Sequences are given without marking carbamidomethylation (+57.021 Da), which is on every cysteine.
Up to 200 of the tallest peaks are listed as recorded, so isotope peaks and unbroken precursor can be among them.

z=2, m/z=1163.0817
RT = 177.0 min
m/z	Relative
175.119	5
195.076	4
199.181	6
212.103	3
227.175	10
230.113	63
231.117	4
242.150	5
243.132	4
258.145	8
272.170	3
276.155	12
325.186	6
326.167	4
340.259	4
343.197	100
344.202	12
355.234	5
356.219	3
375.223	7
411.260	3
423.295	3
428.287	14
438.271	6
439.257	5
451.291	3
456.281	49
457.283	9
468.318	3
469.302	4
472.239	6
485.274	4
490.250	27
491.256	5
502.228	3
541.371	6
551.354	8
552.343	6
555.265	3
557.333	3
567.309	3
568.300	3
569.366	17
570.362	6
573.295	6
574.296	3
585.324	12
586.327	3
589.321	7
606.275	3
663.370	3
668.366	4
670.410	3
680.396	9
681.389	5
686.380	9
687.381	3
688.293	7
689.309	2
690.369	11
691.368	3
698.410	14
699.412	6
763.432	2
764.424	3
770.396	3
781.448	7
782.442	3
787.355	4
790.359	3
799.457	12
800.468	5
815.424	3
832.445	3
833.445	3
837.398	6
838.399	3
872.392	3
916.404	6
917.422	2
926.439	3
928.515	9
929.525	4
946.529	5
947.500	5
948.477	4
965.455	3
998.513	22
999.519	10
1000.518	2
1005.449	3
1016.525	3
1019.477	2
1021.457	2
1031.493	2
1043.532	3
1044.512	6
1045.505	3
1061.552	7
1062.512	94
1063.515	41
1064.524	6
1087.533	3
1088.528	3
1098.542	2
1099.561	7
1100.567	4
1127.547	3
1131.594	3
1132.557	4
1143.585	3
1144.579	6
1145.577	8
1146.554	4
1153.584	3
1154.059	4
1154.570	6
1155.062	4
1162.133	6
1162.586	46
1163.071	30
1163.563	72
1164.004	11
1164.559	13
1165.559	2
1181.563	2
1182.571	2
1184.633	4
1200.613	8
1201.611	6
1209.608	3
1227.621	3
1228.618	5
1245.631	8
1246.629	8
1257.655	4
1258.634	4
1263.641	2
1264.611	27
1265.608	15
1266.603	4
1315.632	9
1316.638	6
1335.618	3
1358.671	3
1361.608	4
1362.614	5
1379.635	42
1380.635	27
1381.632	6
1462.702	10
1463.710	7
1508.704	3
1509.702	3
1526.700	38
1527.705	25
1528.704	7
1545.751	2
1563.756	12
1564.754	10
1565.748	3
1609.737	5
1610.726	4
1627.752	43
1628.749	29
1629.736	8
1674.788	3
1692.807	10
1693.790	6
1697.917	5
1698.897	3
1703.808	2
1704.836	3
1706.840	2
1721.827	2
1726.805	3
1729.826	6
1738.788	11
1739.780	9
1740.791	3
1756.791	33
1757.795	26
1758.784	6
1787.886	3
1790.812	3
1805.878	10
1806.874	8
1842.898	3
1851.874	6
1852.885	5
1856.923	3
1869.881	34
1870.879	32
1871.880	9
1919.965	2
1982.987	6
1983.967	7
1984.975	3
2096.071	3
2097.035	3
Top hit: TQLILETFDTTPQM(ox)TVDVEK, secure
Molecular formula: C101H165N23O37S
Theoretical neutral mass: 2324.1457 Da
Mass error: +1.3 ppm
Share of listed intensity explained: 72%
Bonds covered: 16 of 19
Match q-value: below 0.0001
Precursor neutral mass: 2324.149 Da
Order taken from the database: T1-Q2, E19-K20
Assignments:
276.16 y2
375.22 y3
490.25 y4
589.32 y5
690.37 y6
837.40 y7
965.46 y8
1062.51 y9
1264.61 y11
1379.64 y12
1526.70 y13
1627.75 y14
1756.79 y15
1869.88 y16
230.11 b2
343.20 b3
456.28 b4
569.37 b5
698.41 b6
799.46 b7
946.53 b8
1061.55 b9
1263.64 b11
258.15 y2-H2O
472.24 y4-H2O
998.51 y9-CH4SO
1099.56 y10-CH4SO
1200.61 y11-CH4SO
1315.63 y12-CH4SO
1362.61 y12-NH3
1462.70 y13-CH4SO
1508.70 y13-H2O
1563.76 y14-CH4SO
1609.74 y14-H2O
1692.81 y15-CH4SO
1738.79 y15-H2O
1805.88 y16-CH4SO
1851.87 y16-H2O
926.44 y16-H2O(2+)
212.10 b2-H2O
325.19 b3-H2O
326.17 b3-NH3
438.27 b4-H2O
439.26 b4-NH3
551.35 b5-H2O
552.34 b5-NH3
680.40 b6-H2O
681.39 b6-NH3
781.45 b7-H2O
928.52 b8-H2O
1043.53 b9-H2O
1144.58 b10-H2O
1145.58 b10-NH3
1245.63 b11-H2O
428.29 a4
541.37 a5
670.41 a6
199.18 int LI-CO
227.18 int LI
242.15 int QL
243.13 int LE
340.26 int LIL
355.23 int QLI
356.22 int ILE
468.32 int QLIL
469.30 int LILE
688.29 int PQM(ox)TVD
231.12 b2+i
344.20 b3+i
457.28 b4+i
491.26 y4+i
691.37 y6+i
699.41 b6+i
800.47 b7+i
838.40 y7+i
929.53 b8-H2O+i
999.52 y9-CH4SO+i
1000.52 y9-CH4SO+2i
1063.52 y9+i
1064.52 y9+2i
1100.57 y10-CH4SO+i
1201.61 y11-CH4SO+i
1246.63 b11-H2O+i
1265.61 y11+i
1266.60 y11+2i
1316.64 y12-CH4SO+i
1380.64 y12+i
1381.63 y12+2i
1463.71 y13-CH4SO+i
1509.70 y13-H2O+i
1527.71 y13+i
1528.70 y13+2i
1564.75 y14-CH4SO+i
1565.75 y14-CH4SO+2i
1628.75 y14+i
1739.78 y15-H2O+i
1740.79 y15-H2O+2i
1757.80 y15+i
1758.78 y15+2i
1806.87 y16-CH4SO+i
1852.89 y16-H2O+i
1870.88 y16+i
1871.88 y16+2i

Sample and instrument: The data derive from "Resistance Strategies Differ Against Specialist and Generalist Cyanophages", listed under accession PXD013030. Sample conditions: organism: Synechococcus; treatment: cyanophage infection. Proteolysis was carried out with trypsin. Instrument: Q Exactive (fragmentation by HCD).